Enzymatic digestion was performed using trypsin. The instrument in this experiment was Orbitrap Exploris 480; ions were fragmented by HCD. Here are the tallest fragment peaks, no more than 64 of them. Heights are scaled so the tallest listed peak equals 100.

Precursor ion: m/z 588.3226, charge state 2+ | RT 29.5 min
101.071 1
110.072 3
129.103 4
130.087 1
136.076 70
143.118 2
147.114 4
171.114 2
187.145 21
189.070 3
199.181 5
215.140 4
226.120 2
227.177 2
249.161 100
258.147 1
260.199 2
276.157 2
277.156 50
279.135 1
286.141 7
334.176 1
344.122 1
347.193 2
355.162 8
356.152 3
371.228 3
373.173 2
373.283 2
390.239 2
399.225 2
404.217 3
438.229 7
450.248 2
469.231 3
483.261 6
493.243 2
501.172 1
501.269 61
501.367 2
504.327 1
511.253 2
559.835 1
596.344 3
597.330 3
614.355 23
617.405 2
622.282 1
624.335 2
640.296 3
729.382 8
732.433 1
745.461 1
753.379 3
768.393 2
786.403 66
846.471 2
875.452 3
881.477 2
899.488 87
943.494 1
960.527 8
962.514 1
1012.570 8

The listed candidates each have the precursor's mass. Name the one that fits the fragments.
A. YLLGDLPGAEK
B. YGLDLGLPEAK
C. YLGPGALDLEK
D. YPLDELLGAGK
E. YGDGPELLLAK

Chosen: A (YLLGDLPGAEK). Per candidate, the matched b and y ions number 13 for A, 5 for B, 7 for C, 2 for D and 2 for E.

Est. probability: 0.99
Ion assignments:
129.103	y1-H2O
130.087	y1-NH3
136.076	Y immonium
143.118	int(LG-CO)
147.114	y1
171.114	int(LG)
199.181	int(LL-CO)
226.120	int(PGA)
227.177	int(LL)
249.161	a2
258.147	y2-H2O
276.157	y2
277.156	b2
286.141	int(LGD)
347.193	y3
355.162	int(PGAE)
390.239	b3
399.225	int(LLGD)
404.217	y4
450.248	y9²⁺
483.261	y5-H2O
501.269	y5
596.344	y6-H2O
597.330	y6-NH3
614.355	y6
729.382	y7
768.393	y8-H2O
786.403	y8
881.477	y9-H2O
899.488	y9
1012.570	y10